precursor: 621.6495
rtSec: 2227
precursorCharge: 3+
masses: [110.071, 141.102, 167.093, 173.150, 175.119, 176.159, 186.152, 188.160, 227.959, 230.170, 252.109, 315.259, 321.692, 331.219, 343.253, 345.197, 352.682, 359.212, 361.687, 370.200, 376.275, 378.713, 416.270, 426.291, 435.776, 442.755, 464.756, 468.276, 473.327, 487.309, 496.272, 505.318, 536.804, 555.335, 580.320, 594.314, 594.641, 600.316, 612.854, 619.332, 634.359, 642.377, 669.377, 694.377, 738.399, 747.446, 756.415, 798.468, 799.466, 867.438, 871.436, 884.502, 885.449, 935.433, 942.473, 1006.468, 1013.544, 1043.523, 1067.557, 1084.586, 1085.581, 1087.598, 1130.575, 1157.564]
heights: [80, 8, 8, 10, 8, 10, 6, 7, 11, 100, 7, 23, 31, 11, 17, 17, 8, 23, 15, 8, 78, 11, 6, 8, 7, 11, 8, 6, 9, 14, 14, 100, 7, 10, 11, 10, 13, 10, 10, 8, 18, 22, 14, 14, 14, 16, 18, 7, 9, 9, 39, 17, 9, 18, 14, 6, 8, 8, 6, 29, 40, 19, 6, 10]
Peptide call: [TMT6plex]-IM[Oxidation]ENSDATNHEK[TMT6plex]
Posterior probability: 99%
Mods: a TMT 6/10/11-plex tag on the N-terminus, oxidation on M2 and a TMT 6/10/11-plex tag on K12
Explained intensity: 58%
Cleavages seen: 9 of 11
Source protein: Putative rRNA methyltransferase (dSpb1, Q9VXK5)
Residues: 731-742
Annotation:
376.28: y1
505.32: y2
642.38: y3
321.69: y3(2+)
756.42: y4
378.71: y4(2+)
464.76: y6(2+)
1043.52: y7
343.25: b1
619.33: b3
935.43: b6
1006.47: b7
487.31: y2-H2O
370.20: y4-NH3(2+)
426.29: b2-CH4SO
555.34: b3-CH4SO
669.38: b4-CH4SO
871.44: b6-CH4SO
942.47: b7-CH4SO
1157.56: b9-CH4SO
315.26: a1
600.32: precursor-CH4SO(3+)
252.11: internal NH
110.07: immonium H
230.17: cleaved tag

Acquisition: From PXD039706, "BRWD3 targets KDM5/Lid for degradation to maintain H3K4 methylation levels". Origin (species): Drosophila melanogaster. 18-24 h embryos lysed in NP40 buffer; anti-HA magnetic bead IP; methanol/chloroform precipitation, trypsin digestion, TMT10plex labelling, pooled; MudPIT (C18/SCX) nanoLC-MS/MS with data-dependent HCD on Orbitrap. Conditions of this sample: material: embryos; time: 18-24 h after egg laying; extract: anti-HA immunoprecipitation; mixed conditions: BRWD3-HA IP and Oregon-R control IP, 3 replicates each. Proteins were digested with trypsin. Note that the data were acquired on Orbitrap Fusion with HCD fragmentation.